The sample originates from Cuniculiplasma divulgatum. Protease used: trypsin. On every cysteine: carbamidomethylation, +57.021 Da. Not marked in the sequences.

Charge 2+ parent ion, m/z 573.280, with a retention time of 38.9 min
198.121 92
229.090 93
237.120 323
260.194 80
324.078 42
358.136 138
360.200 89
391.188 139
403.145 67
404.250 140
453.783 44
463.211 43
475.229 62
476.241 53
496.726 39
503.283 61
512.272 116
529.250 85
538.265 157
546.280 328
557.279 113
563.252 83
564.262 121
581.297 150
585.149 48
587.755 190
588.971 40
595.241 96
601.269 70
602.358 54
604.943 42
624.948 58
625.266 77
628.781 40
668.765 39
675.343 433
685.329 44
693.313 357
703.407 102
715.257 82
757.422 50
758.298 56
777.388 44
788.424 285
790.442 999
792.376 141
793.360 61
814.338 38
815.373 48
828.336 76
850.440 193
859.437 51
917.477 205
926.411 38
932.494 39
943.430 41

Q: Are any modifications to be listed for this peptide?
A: No reportable modification.

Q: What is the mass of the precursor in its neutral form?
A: The expression (m/z − 1.00728) × 2 evaluates to 1144.545 Da.

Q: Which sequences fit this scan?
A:
- NNEILSDANR (confidence 0.99)

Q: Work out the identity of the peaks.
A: {"b2": 229.090, "b3": 358.136, "y3": 360.200, "y4": 475.229, "y6": 675.343, "y7": 788.424, "y8": 917.477}

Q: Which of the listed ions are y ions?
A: y3, y4, y6, y7 and y8.

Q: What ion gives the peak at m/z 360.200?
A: m/z 360.200 is assigned as y3, that is, the last 3 residues (ANR), charge 1+.

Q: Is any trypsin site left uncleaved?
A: Zero missed sites.